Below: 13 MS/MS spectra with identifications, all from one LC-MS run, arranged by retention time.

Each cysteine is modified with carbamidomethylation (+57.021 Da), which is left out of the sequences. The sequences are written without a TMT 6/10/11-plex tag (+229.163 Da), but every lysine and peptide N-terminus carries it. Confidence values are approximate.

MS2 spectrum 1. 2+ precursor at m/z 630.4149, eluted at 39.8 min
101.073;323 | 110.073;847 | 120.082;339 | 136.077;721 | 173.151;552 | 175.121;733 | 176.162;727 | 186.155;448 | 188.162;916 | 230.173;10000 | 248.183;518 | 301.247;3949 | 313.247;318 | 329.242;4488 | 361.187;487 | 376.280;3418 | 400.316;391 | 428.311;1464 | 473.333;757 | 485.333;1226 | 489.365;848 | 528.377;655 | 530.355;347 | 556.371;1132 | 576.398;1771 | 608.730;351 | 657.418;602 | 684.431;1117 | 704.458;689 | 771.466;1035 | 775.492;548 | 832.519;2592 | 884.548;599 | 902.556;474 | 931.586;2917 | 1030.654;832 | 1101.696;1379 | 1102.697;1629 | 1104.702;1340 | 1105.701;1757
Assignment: VVGAQSLK
Estimated confidence: almost certain, 99%
Modifications: only the fixed ones
Elemental formula: C51[13C]8H104N12[15N]2O15
Bonds covered: 7 of 7
Annotation:
101.073;323 = immonium Q | 110.073;847 = ? | 120.082;339 = ? | 136.077;721 = ? | 173.151;552 = ? | 175.121;733 = ? | 176.162;727 = ? | 186.155;448 = ? | 188.162;916 = ? | 230.173;10000 = intact tag | 248.183;518 = ? | 301.247;3949 = a1 | 313.247;318 = ? | 329.242;4488 = b1 | 361.187;487 = ? | 376.280;3418 = y1 | 400.316;391 = a2 | 428.311;1464 = b2 | 473.333;757 = ? | 485.333;1226 = b3 | 489.365;848 = y2 | 528.377;655 = a4 | 530.355;347 = ? | 556.371;1132 = b4 | 576.398;1771 = y3 | 608.730;351 = ? | 657.418;602 = ? | 684.431;1117 = b5 | 704.458;689 = y4 | 771.466;1035 = b6 | 775.492;548 = y5 | 832.519;2592 = y6 | 884.548;599 = b7 | 902.556;474 = ? | 931.586;2917 = y7 | 1030.654;832 = ? | 1101.696;1379 = ? | 1102.697;1629 = ? | 1104.702;1340 = ? | 1105.701;1757 = ?

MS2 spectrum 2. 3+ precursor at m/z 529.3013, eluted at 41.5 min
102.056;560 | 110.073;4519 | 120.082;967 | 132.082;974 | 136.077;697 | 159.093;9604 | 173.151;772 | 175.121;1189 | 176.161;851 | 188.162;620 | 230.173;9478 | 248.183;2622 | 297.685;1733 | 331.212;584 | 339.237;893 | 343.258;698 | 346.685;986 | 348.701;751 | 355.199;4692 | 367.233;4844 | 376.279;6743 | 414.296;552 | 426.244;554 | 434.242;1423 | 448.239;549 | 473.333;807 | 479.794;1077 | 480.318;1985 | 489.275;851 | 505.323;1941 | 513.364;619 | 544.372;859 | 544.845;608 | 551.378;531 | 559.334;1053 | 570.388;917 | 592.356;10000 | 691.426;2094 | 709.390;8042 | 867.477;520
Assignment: HINDWVSEK
Estimated confidence: almost certain, 99%
Modifications: only the fixed ones
Elemental formula: C66[13C]8H114N16[15N]2O20
Bonds covered: 8 of 8
Annotation:
102.056;560 = immonium E | 110.073;4519 = immonium H | 120.082;967 = ? | 132.082;974 = ? | 136.077;697 = ? | 159.093;9604 = immonium W | 173.151;772 = ? | 175.121;1189 = ? | 176.161;851 = ? | 188.162;620 = ? | 230.173;9478 = intact tag | 248.183;2622 = ? | 297.685;1733 = b3(2+) | 331.212;584 = ? | 339.237;893 = a1 | 343.258;698 = ? | 346.685;986 = b4-NH3(2+) | 348.701;751 = ? | 355.199;4692 = b4(2+) | 367.233;4844 = b1 | 376.279;6743 = y1 | 414.296;552 = ? | 426.244;554 = ? | 434.242;1423 = ? | 448.239;549 = b5(2+) | 473.333;807 = ? | 479.794;1077 = ? | 480.318;1985 = b2 | 489.275;851 = ? | 505.323;1941 = y2 | 513.364;619 = ? | 544.372;859 = ? | 544.845;608 = ? | 551.378;531 = ? | 559.334;1053 = ? | 570.388;917 = ? | 592.356;10000 = y3 | 691.426;2094 = y4 | 709.390;8042 = b4 | 867.477;520 = ?

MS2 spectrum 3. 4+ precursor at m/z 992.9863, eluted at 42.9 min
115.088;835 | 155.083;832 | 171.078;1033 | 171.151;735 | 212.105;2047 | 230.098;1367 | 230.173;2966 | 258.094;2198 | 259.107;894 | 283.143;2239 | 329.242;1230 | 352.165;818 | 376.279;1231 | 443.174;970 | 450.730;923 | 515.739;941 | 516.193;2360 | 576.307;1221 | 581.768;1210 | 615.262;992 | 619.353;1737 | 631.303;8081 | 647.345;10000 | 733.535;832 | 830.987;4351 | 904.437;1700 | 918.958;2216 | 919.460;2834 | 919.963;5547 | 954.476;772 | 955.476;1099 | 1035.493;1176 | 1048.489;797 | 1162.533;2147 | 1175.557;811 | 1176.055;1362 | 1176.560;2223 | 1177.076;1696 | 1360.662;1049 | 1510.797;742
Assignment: VCSAPCSGNVVVGTPNACAPCAGAGACSGGCKK
Estimated confidence: highly likely, 90%
Modifications: only the fixed ones
Elemental formula: C152[13C]12H273N46[15N]3O52S6
Bonds covered: 14 of 32
Annotation:
115.088;835 = ? | 155.083;832 = ? | 171.078;1033 = ? | 171.151;735 = ? | 212.105;2047 = ? | 230.098;1367 = ? | 230.173;2966 = intact tag | 258.094;2198 = ? | 259.107;894 = SGN internal | 283.143;2239 = PNA internal | 329.242;1230 = b1 | 352.165;818 = ? | 376.279;1231 = y1 | 443.174;970 = PNAC internal | 450.730;923 = ? | 515.739;941 = ? | 516.193;2360 = PCSGN internal | 576.307;1221 = b3 | 581.768;1210 = ? | 615.262;992 = PCSGNV internal | 619.353;1737 = a4 | 631.303;8081 = ? | 647.345;10000 = b4 | 733.535;832 = y2 | 830.987;4351 = ? | 904.437;1700 = b6 | 918.958;2216 = ? | 919.460;2834 = ? | 919.963;5547 = y14(2+) | 954.476;772 = ? | 955.476;1099 = y15(2+) | 1035.493;1176 = y16(2+) | 1048.489;797 = b8 | 1162.533;2147 = b9 | 1175.557;811 = ? | 1176.055;1362 = ? | 1176.560;2223 = y19(2+) | 1177.076;1696 = ? | 1360.662;1049 = b11 | 1510.797;742 = y11

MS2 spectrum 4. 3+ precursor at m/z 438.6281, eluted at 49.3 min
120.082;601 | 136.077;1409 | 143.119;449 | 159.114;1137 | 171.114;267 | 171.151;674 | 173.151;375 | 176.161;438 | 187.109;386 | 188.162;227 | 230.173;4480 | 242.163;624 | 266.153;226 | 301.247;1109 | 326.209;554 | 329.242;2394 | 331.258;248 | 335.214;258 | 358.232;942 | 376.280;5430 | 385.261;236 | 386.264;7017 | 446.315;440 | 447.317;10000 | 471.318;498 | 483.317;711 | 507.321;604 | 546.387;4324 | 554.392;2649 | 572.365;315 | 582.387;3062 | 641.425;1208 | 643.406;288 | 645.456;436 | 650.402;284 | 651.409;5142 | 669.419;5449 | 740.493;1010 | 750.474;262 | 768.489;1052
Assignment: VGPVSVVAK
Estimated confidence: almost certain, 99%
Modifications: only the fixed ones
Elemental formula: C55[13C]8H110N12[15N]2O15
Bonds covered: 8 of 8
Annotation:
120.082;601 = ? | 136.077;1409 = ? | 143.119;449 = VA-CO internal | 159.114;1137 = VS-CO internal | 171.114;267 = VA internal | 171.151;674 = ? | 173.151;375 = ? | 176.161;438 = ? | 187.109;386 = VS internal | 188.162;227 = ? | 230.173;4480 = intact tag | 242.163;624 = ? | 266.153;226 = ? | 301.247;1109 = a1 | 326.209;554 = ? | 329.242;2394 = b1 | 331.258;248 = ? | 335.214;258 = ? | 358.232;942 = y5-NH3(2+) | 376.280;5430 = y1 | 385.261;236 = ? | 386.264;7017 = b2 | 446.315;440 = ? | 447.317;10000 = y2 | 471.318;498 = ? | 483.317;711 = b3 | 507.321;604 = ? | 546.387;4324 = y3 | 554.392;2649 = a4 | 572.365;315 = ? | 582.387;3062 = b4 | 641.425;1208 = a5 | 643.406;288 = ? | 645.456;436 = y4 | 650.402;284 = ? | 651.409;5142 = b5-H2O | 669.419;5449 = b5 | 740.493;1010 = a6 | 750.474;262 = b6-H2O | 768.489;1052 = b6

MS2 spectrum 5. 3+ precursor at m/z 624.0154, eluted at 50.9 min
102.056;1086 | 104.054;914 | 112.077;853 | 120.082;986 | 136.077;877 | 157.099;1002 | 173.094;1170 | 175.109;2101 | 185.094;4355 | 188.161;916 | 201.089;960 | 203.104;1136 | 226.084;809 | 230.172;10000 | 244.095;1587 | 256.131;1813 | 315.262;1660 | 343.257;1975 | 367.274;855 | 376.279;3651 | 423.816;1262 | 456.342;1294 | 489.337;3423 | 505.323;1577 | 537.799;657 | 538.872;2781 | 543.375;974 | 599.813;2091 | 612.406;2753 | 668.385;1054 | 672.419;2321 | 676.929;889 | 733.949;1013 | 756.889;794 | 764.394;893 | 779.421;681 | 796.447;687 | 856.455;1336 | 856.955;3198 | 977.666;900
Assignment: ILSEMRDQYEK
Estimated confidence: almost certain, 99%
Modifications: only the fixed ones
Elemental formula: C76[13C]8H138N18[15N]2O25S
Bonds covered: 8 of 10
Annotation:
102.056;1086 = immonium E | 104.054;914 = immonium M | 112.077;853 = ? | 120.082;986 = ? | 136.077;877 = immonium Y | 157.099;1002 = ? | 173.094;1170 = ? | 175.109;2101 = ? | 185.094;4355 = ? | 188.161;916 = ? | 201.089;960 = ? | 203.104;1136 = ? | 226.084;809 = ? | 230.172;10000 = intact tag | 244.095;1587 = ? | 256.131;1813 = ? | 315.262;1660 = a1 | 343.257;1975 = b1 | 367.274;855 = ? | 376.279;3651 = y1 | 423.816;1262 = ? | 456.342;1294 = b2 | 489.337;3423 = ? | 505.323;1577 = y2 | 537.799;657 = b7(2+) | 538.872;2781 = ? | 543.375;974 = b3 | 599.813;2091 = y7(2+) | 612.406;2753 = ? | 668.385;1054 = y3 | 672.419;2321 = b4 | 676.929;889 = ? | 733.949;1013 = ? | 756.889;794 = ? | 764.394;893 = y10(2+) | 779.421;681 = y4-NH3 | 796.447;687 = y4 | 856.455;1336 = ? | 856.955;3198 = ? | 977.666;900 = ?

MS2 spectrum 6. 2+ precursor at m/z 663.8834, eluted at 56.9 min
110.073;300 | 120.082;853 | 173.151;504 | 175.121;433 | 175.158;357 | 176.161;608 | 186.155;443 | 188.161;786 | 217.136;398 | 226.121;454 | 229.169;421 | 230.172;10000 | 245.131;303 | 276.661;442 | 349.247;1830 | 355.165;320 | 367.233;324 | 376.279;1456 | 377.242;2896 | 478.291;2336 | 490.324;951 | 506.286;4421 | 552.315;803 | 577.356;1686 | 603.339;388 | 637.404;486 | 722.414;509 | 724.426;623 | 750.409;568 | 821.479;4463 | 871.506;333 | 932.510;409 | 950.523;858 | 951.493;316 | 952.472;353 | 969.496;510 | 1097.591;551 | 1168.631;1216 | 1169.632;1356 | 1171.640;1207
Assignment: FEPFSNK
Estimated confidence: almost certain, 99%
Modifications: only the fixed ones
Elemental formula: C57[13C]8H97N11[15N]2O16
Bonds covered: 6 of 6
Annotation:
110.073;300 = ? | 120.082;853 = immonium F | 173.151;504 = ? | 175.121;433 = ? | 175.158;357 = ? | 176.161;608 = ? | 186.155;443 = ? | 188.161;786 = ? | 217.136;398 = PF-CO internal | 226.121;454 = ? | 229.169;421 = ? | 230.172;10000 = intact tag | 245.131;303 = PF internal | 276.661;442 = ? | 349.247;1830 = a1 | 355.165;320 = ? | 367.233;324 = ? | 376.279;1456 = y1 | 377.242;2896 = b1 | 478.291;2336 = a2 | 490.324;951 = y2 | 506.286;4421 = b2 | 552.315;803 = ? | 577.356;1686 = y3 | 603.339;388 = b3 | 637.404;486 = ? | 722.414;509 = a4 | 724.426;623 = y4 | 750.409;568 = b4 | 821.479;4463 = y5 | 871.506;333 = ? | 932.510;409 = y6-H2O | 950.523;858 = y6 | 951.493;316 = b6 | 952.472;353 = ? | 969.496;510 = ? | 1097.591;551 = ? | 1168.631;1216 = ? | 1169.632;1356 = ? | 1171.640;1207 = ?

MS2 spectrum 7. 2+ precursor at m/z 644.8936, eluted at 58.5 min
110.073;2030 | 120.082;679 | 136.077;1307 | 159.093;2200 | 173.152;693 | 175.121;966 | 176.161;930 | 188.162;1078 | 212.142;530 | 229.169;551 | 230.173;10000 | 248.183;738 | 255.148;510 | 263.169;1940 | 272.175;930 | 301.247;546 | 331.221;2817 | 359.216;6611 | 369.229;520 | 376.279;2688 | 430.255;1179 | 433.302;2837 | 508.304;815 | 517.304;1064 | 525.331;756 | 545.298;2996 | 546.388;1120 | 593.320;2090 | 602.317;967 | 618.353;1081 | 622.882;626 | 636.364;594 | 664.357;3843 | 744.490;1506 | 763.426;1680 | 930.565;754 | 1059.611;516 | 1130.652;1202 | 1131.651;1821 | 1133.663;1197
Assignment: EWTPLGK
Estimated confidence: highly likely, 95%
Modifications: only the fixed ones
Elemental formula: C55[13C]8H99N11[15N]2O15
Bonds covered: 5 of 6
Annotation:
110.073;2030 = ? | 120.082;679 = ? | 136.077;1307 = ? | 159.093;2200 = immonium W | 173.152;693 = ? | 175.121;966 = ? | 176.161;930 = ? | 188.162;1078 = ? | 212.142;530 = ? | 229.169;551 = ? | 230.173;10000 = intact tag | 248.183;738 = ? | 255.148;510 = ? | 263.169;1940 = ? | 272.175;930 = ? | 301.247;546 = ? | 331.221;2817 = a1 | 359.216;6611 = b1 | 369.229;520 = ? | 376.279;2688 = y1 | 430.255;1179 = ? | 433.302;2837 = y2 | 508.304;815 = ? | 517.304;1064 = a2 | 525.331;756 = ? | 545.298;2996 = b2 | 546.388;1120 = y3 | 593.320;2090 = ? | 602.317;967 = ? | 618.353;1081 = a3 | 622.882;626 = ? | 636.364;594 = ? | 664.357;3843 = ? | 744.490;1506 = y5 | 763.426;1680 = ? | 930.565;754 = y6 | 1059.611;516 = ? | 1130.652;1202 = ? | 1131.651;1821 = ? | 1133.663;1197 = ?
Likely co-fragmented peptide: EAYAVLSWEEPRPR, 3+, precursor 644.68. Ions: 175.121 -> y1; 272.175 -> y2; 430.255 -> b2; 525.331 -> y4; 593.320 -> b3; 664.357 -> b4; 763.426 -> b5

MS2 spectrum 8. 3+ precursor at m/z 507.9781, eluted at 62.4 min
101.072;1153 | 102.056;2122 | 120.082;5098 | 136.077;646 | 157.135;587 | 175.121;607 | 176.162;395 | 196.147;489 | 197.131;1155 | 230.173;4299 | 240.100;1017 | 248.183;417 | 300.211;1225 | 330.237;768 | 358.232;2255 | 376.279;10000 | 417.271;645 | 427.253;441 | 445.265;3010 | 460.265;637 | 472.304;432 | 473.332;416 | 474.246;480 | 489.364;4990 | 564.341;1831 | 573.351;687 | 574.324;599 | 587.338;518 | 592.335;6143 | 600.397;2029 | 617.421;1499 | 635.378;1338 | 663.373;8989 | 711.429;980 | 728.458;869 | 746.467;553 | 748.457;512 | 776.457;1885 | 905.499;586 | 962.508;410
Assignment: QSFALEQLK
Estimated confidence: almost certain, 99%
Modifications: only the fixed ones
Elemental formula: C64[13C]8H118N14[15N]2O19
Bonds covered: 8 of 8
Annotation:
101.072;1153 = immonium Q | 102.056;2122 = immonium E | 120.082;5098 = immonium F | 136.077;646 = ? | 157.135;587 = ? | 175.121;607 = ? | 176.162;395 = ? | 196.147;489 = ? | 197.131;1155 = ? | 230.173;4299 = intact tag | 240.100;1017 = ? | 248.183;417 = ? | 300.211;1225 = ? | 330.237;768 = a1 | 358.232;2255 = b1 | 376.279;10000 = y1 | 417.271;645 = a2 | 427.253;441 = b2-H2O | 445.265;3010 = b2 | 460.265;637 = ? | 472.304;432 = ? | 473.332;416 = ? | 474.246;480 = ? | 489.364;4990 = y2 | 564.341;1831 = a3 | 573.351;687 = ? | 574.324;599 = b3-H2O | 587.338;518 = ? | 592.335;6143 = b3 | 600.397;2029 = y3-NH3 | 617.421;1499 = y3 | 635.378;1338 = a4 | 663.373;8989 = b4 | 711.429;980 = ? | 728.458;869 = y4-H2O | 746.467;553 = y4 | 748.457;512 = a5 | 776.457;1885 = b5 | 905.499;586 = b6 | 962.508;410 = ?

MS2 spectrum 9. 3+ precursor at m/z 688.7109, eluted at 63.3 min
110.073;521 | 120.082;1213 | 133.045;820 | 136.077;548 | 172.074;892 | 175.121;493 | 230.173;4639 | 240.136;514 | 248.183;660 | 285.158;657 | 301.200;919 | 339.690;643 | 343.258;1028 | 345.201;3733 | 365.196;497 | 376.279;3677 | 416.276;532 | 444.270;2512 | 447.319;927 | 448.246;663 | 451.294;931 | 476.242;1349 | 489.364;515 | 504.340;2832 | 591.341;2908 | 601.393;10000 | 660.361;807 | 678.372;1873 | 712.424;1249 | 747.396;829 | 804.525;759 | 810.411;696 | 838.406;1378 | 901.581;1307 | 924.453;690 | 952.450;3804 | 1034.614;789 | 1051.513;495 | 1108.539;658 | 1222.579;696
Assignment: DVFSCNVGNLQPGAK
Estimated confidence: almost certain, 99%
Modifications: only the fixed ones
Elemental formula: C84[13C]8H148N22[15N]2O27S
Bonds covered: 13 of 14
Annotation:
110.073;521 = ? | 120.082;1213 = immonium F | 133.045;820 = immonium C(cam) | 136.077;548 = ? | 172.074;892 = GN internal | 175.121;493 = ? | 230.173;4639 = intact tag | 240.136;514 = ? | 248.183;660 = ? | 285.158;657 = GNL internal | 301.200;919 = y4(2+) | 339.690;643 = ? | 343.258;1028 = ? | 345.201;3733 = b1 | 365.196;497 = ? | 376.279;3677 = y1 | 416.276;532 = a2 | 444.270;2512 = b2 | 447.319;927 = y2 | 448.246;663 = ? | 451.294;931 = ? | 476.242;1349 = ? | 489.364;515 = ? | 504.340;2832 = y3 | 591.341;2908 = b3 | 601.393;10000 = y4 | 660.361;807 = b4-H2O | 678.372;1873 = b4 | 712.424;1249 = y5-NH3 | 747.396;829 = ? | 804.525;759 = ? | 810.411;696 = a5 | 838.406;1378 = b5 | 901.581;1307 = ? | 924.453;690 = a6 | 952.450;3804 = b6 | 1034.614;789 = ? | 1051.513;495 = b7 | 1108.539;658 = b8 | 1222.579;696 = b9

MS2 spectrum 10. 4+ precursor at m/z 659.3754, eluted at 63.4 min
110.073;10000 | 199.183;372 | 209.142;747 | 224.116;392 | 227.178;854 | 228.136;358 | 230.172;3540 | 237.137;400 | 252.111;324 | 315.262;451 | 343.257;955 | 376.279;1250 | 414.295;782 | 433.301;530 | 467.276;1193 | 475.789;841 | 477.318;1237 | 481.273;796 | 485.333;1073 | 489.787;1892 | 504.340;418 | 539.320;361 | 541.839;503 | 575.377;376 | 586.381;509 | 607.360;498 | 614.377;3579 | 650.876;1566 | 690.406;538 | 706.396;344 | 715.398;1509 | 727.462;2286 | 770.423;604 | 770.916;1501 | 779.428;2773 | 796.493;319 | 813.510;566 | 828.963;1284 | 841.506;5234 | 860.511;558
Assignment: LAAELNHVQESMEGYKK
Estimated confidence: highly likely, 95%
Modifications: only the fixed ones
Elemental formula: C108[13C]12H195N26[15N]3O34S
Bonds covered: 14 of 16
Annotation:
110.073;10000 = immonium H | 199.183;372 = ? | 209.142;747 = HV-CO internal | 224.116;392 = NH-CO internal | 227.178;854 = ? | 228.136;358 = LN internal | 230.172;3540 = intact tag | 237.137;400 = HV internal | 252.111;324 = NH internal | 315.262;451 = a1 | 343.257;955 = b1 | 376.279;1250 = y1 | 414.295;782 = b2 | 433.301;530 = ? | 467.276;1193 = ? | 475.789;841 = ? | 477.318;1237 = y4(2+) | 481.273;796 = b7-NH3(2+) | 485.333;1073 = b3 | 489.787;1892 = b7(2+) | 504.340;418 = ? | 539.320;361 = b8(2+) | 541.839;503 = y5(2+) | 575.377;376 = ? | 586.381;509 = a4 | 607.360;498 = y6(2+) | 614.377;3579 = b4 | 650.876;1566 = y7(2+) | 690.406;538 = ? | 706.396;344 = y8-H2O(2+) | 715.398;1509 = y8(2+) | 727.462;2286 = b5 | 770.423;604 = y9-H2O(2+) | 770.916;1501 = y9-NH3(2+) | 779.428;2773 = y9(2+) | 796.493;319 = ? | 813.510;566 = a6 | 828.963;1284 = y10(2+) | 841.506;5234 = b6 | 860.511;558 = ?

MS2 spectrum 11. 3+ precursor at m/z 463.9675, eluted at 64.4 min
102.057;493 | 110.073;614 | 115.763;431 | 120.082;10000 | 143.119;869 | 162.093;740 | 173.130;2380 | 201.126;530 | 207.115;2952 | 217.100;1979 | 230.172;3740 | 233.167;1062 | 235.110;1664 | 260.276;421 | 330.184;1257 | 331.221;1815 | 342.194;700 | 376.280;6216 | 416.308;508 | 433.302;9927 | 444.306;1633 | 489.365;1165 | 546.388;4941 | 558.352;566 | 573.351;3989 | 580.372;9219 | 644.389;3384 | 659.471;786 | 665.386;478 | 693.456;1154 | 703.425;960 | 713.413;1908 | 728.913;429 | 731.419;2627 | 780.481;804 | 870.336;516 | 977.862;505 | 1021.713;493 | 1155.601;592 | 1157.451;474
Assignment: TLEASLGLK
Estimated confidence: almost certain, 99%
Modifications: only the fixed ones
Elemental formula: C57[13C]8H114N12[15N]2O18
Bonds covered: 8 of 8
Annotation:
102.057;493 = immonium E | 110.073;614 = ? | 115.763;431 = ? | 120.082;10000 = ? | 143.119;869 = ? | 162.093;740 = ? | 173.130;2380 = ? | 201.126;530 = ? | 207.115;2952 = ? | 217.100;1979 = ? | 230.172;3740 = intact tag | 233.167;1062 = ? | 235.110;1664 = ? | 260.276;421 = ? | 330.184;1257 = ? | 331.221;1815 = b1 | 342.194;700 = ? | 376.280;6216 = y1 | 416.308;508 = a2 | 433.302;9927 = ? | 444.306;1633 = b2 | 489.365;1165 = y2 | 546.388;4941 = y3 | 558.352;566 = ? | 573.351;3989 = b3 | 580.372;9219 = ? | 644.389;3384 = b4 | 659.471;786 = y4 | 665.386;478 = ? | 693.456;1154 = ? | 703.425;960 = a5 | 713.413;1908 = b5-H2O | 728.913;429 = ? | 731.419;2627 = b5 | 780.481;804 = ? | 870.336;516 = ? | 977.862;505 = ? | 1021.713;493 = ? | 1155.601;592 = ? | 1157.451;474 = ?

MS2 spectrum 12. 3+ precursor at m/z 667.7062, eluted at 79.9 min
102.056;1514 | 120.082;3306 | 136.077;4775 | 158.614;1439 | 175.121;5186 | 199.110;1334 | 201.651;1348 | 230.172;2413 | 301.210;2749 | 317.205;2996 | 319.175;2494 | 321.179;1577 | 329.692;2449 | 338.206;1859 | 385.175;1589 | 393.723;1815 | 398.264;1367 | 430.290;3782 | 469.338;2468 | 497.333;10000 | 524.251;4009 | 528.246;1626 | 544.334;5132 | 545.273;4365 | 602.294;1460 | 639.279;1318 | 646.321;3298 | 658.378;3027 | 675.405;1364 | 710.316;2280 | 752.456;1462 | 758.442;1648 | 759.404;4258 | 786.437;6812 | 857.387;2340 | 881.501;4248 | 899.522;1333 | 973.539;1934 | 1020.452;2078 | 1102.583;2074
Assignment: SLNNQIETLLTPEGSR
Estimated confidence: almost certain, 99%
Modifications: only the fixed ones
Elemental formula: C82[13C]4H146N23[15N]O30
Bonds covered: 12 of 15
Annotation:
102.056;1514 = immonium E | 120.082;3306 = ? | 136.077;4775 = ? | 158.614;1439 = ? | 175.121;5186 = y1 | 199.110;1334 = TP internal | 201.651;1348 = ? | 230.172;2413 = intact tag | 301.210;2749 = ? | 317.205;2996 = b1 | 319.175;2494 = y3 | 321.179;1577 = ? | 329.692;2449 = ? | 338.206;1859 = ? | 385.175;1589 = TPEG internal | 393.723;1815 = ? | 398.264;1367 = ? | 430.290;3782 = b2 | 469.338;2468 = ? | 497.333;10000 = ? | 524.251;4009 = ? | 528.246;1626 = y5-NH3 | 544.334;5132 = b3 | 545.273;4365 = y5 | 602.294;1460 = ? | 639.279;1318 = ? | 646.321;3298 = y6 | 658.378;3027 = b4 | 675.405;1364 = ? | 710.316;2280 = ? | 752.456;1462 = ? | 758.442;1648 = a5 | 759.404;4258 = y7 | 786.437;6812 = b5 | 857.387;2340 = ? | 881.501;4248 = ? | 899.522;1333 = b6 | 973.539;1934 = y9 | 1020.452;2078 = ? | 1102.583;2074 = y10
Likely co-fragmented peptide: APVPTGEVYFADSFDR, 3+, precursor 667.34. Ions: 398.264 -> b2; 497.333 -> b3; 524.251 -> y4; 639.279 -> y5; 710.316 -> y6; 752.456 -> b6; 857.387 -> y7; 881.501 -> b7; 1020.452 -> y8

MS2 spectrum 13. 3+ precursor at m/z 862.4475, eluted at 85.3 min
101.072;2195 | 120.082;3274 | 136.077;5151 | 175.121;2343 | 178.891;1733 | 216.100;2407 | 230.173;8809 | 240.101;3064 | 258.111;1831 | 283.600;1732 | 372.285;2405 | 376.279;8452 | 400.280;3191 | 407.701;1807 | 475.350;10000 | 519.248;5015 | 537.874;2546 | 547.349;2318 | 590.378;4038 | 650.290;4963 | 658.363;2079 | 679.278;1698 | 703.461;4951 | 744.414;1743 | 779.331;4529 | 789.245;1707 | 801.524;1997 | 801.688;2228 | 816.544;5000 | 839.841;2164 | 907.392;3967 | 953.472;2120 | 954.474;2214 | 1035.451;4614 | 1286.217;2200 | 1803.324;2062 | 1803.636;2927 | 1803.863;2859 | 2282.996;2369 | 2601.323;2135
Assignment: CEMEQQSQEYNILLDVK
Estimated confidence: almost certain, 99%
Modifications: only the fixed ones
Elemental formula: C105[13C]8H183N25[15N]2O37S2
Bonds covered: 10 of 16
Annotation:
101.072;2195 = immonium Q | 120.082;3274 = ? | 136.077;5151 = immonium Y | 175.121;2343 = ? | 178.891;1733 = ? | 216.100;2407 = QS internal | 230.173;8809 = intact tag | 240.101;3064 = EQ-H2O internal | 258.111;1831 = EQ internal | 283.600;1732 = ? | 372.285;2405 = ? | 376.279;8452 = y1 | 400.280;3191 = ? | 407.701;1807 = ? | 475.350;10000 = y2 | 519.248;5015 = b2 | 537.874;2546 = ? | 547.349;2318 = ? | 590.378;4038 = y3 | 650.290;4963 = b3 | 658.363;2079 = ? | 679.278;1698 = ? | 703.461;4951 = y4 | 744.414;1743 = ? | 779.331;4529 = b4 | 789.245;1707 = ? | 801.524;1997 = ? | 801.688;2228 = ? | 816.544;5000 = y5 | 839.841;2164 = ? | 907.392;3967 = b5 | 953.472;2120 = ? | 954.474;2214 = ? | 1035.451;4614 = b6 | 1286.217;2200 = ? | 1803.324;2062 = ? | 1803.636;2927 = ? | 1803.863;2859 = ? | 2282.996;2369 = ? | 2601.323;2135 = ?

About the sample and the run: Recorded for this sample: organism: Mus musculus; material: skin; treatment: vehicle (propylene glycol, ethanol, water); time: 1 week; fraction: 4. Enzymatic digestion was performed using trypsin. Note that the data were acquired on Q Exactive with HCD fragmentation.